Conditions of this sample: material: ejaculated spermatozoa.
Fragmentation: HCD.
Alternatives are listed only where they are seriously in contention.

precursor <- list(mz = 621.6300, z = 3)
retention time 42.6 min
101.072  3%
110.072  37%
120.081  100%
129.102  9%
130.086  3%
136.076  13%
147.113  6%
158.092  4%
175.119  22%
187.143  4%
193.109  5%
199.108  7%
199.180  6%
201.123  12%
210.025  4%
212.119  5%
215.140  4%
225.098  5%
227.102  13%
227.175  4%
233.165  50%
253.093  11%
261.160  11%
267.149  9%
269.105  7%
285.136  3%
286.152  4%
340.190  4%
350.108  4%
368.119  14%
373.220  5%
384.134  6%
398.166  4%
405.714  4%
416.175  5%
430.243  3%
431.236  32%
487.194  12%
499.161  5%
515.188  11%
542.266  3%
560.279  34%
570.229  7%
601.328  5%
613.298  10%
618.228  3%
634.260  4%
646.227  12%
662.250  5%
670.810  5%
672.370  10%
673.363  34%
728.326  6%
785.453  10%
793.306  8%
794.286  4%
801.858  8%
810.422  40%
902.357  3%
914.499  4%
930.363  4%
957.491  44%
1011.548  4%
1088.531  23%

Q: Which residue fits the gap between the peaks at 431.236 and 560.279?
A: Gap 129.043: glutamate (E), residue mass 129.043.

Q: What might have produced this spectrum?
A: IFFDDHMFHIEGAQR [highly likely]

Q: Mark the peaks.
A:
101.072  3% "imm Q"
110.072  37% "imm H"
120.081  100% "imm F"
129.102  9% "n/a"
130.086  3% "n/a"
136.076  13% "n/a"
147.113  6% "n/a"
158.092  4% "y1-NH3"
175.119  22% "y1"
187.143  4% "n/a"
193.109  5% "n/a"
199.108  7% "n/a"
199.180  6% "n/a"
201.123  12% "n/a"
210.025  4% "n/a"
212.119  5% "n/a"
215.140  4% "n/a"
225.098  5% "int. DH-CO"
227.102  13% "n/a"
227.175  4% "n/a"
233.165  50% "a2"
253.093  11% "int. DH"
261.160  11% "b2"
267.149  9% "n/a"
269.105  7% "int. HM"
285.136  3% "int. FH"
286.152  4% "y2-NH3"
340.190  4% "n/a"
350.108  4% "n/a"
368.119  14% "int. DDH"
373.220  5% "n/a"
384.134  6% "int. DHM"
398.166  4% "n/a"
405.714  4% "y7++"
416.175  5% "int. HMF"
430.243  3% "n/a"
431.236  32% "y4"
487.194  12% "n/a"
499.161  5% "int. DDHM"
515.188  11% "int. FDDH"
542.266  3% "y5-H2O"
560.279  34% "y5"
570.229  7% "n/a"
601.328  5% "n/a"
613.298  10% "y10++"
618.228  3% "n/a"
634.260  4% "n/a"
646.227  12% "n/a"
662.250  5% "n/a"
670.810  5% "y11++"
672.370  10% "n/a"
673.363  34% "y6"
728.326  6% "y12++"
785.453  10% "n/a"
793.306  8% "n/a"
794.286  4% "n/a"
801.858  8% "y13++"
810.422  40% "y7"
902.357  3% "n/a"
914.499  4% "n/a"
930.363  4% "n/a"
957.491  44% "y8"
1011.548  4% "n/a"
1088.531  23% "y9"

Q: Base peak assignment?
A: It is imm F at m/z 120.081: the immonium ion of phenylalanine.

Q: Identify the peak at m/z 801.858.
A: The ion observed at m/z 801.858 is y13++. It represents the last 13 residues (FDDHMFHIEGAQR), charge 2+.

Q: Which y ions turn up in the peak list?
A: y1, y4, y5, y6, y7, y8, y9, y10, y11, y12 and y13.

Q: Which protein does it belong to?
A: Cytosolic 5'-nucleotidase 1B (NT5C1B, Q96P26), residues 581 to 595.